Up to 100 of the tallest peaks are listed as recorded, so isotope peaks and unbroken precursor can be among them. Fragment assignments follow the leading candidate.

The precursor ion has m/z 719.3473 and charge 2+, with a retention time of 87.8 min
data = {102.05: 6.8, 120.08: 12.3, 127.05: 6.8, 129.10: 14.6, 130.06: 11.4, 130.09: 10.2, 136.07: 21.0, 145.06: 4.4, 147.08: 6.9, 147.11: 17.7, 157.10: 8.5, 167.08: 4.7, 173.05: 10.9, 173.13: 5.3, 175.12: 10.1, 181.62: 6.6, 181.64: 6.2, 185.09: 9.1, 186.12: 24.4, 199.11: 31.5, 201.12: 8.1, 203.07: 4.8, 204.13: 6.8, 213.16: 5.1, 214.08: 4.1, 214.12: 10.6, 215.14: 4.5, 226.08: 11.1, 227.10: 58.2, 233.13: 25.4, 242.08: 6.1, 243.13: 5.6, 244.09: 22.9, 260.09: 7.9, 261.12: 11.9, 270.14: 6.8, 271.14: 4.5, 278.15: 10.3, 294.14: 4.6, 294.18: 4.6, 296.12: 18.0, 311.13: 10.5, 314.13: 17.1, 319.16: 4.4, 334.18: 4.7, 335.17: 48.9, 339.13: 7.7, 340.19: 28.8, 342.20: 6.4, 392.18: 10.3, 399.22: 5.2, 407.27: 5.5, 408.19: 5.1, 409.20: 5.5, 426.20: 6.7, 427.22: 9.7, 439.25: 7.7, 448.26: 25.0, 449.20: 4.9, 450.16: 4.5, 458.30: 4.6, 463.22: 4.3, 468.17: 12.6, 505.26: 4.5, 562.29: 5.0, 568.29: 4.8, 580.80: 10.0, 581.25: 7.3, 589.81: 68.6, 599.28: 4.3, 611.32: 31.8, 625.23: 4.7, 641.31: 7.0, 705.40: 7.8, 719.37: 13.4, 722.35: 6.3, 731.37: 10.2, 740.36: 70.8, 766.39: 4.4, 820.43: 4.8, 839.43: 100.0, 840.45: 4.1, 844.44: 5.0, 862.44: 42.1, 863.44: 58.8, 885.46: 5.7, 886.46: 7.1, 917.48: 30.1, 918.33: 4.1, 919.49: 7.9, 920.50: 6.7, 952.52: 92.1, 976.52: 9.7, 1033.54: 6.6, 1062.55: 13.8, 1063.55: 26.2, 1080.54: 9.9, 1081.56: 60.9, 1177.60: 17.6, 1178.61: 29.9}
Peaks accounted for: 839.43 is y7, 952.52 is y8, 740.36 is y6, 589.81 is y10++, 1081.56 is y9, 227.10 is internal-PE, 335.17 is y3, 611.32 is y5, 199.11 is internal-PE-CO, 1178.61 is y10, 340.19 is internal-PEL, 1063.55 is y9-H2O, 448.26 is y4, 136.07 is immonium Y, 296.12 is internal-SPE-H2O, 147.11 is y1, 314.13 is internal-SPE, 129.10 is y1-H2O, 468.17 is b5-H2O, 173.05 is b2, 278.15 is y2, 392.18 is internal-VEY, 130.09 is y1-NH3, 580.80 is y10-H2O++, 427.22 is internal-SPEL, 185.09 is internal-SP, 157.10 is internal-SP-CO, 260.09 is b3, 439.25 is internal-PELV, 339.13 is b4-H2O, 581.25 is b6-H2O, 102.05 is immonium E, 342.20 is internal-ELV, 722.35 is y6-H2O, 242.08 is b3-H2O, 243.13 is internal-EL, 213.16 is internal-LV, 203.07 is internal-DS, 334.18 is internal-YIG, 167.08 is internal-SP-H2O, 215.14 is internal-EL-CO, 505.26 is internal-LVEY, 145.06 is a2
Best candidate: GDSPELVEYIGMK - 99%
Mods: none | Elemental formula: C63H100N14O22S | Error: -4.0 ppm | Explained intensity: 62% | Bonds covered: 11 of 12 | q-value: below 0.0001 | Neutral mass: 1436.680 Da | Order not fixed by the main ion series: G1-D2

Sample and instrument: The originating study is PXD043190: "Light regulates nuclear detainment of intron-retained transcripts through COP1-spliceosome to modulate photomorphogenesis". Origin (species): Arabidopsis thaliana. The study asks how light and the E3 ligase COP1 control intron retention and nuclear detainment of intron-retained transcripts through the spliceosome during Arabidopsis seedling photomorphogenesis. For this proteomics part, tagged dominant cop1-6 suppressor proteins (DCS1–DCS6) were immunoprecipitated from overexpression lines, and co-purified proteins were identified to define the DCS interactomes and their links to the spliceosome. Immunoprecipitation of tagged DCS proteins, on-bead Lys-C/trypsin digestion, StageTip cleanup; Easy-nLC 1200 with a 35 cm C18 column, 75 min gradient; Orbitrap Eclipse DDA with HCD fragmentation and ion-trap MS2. Recorded for this sample: genotype: DCS2 overexpression (YFP tag); treatment: immunoprecipitation bait DCS2 (YFP tag). Proteins were subjected to digestion with trypsin. Spectra were acquired by HCD fragmentation.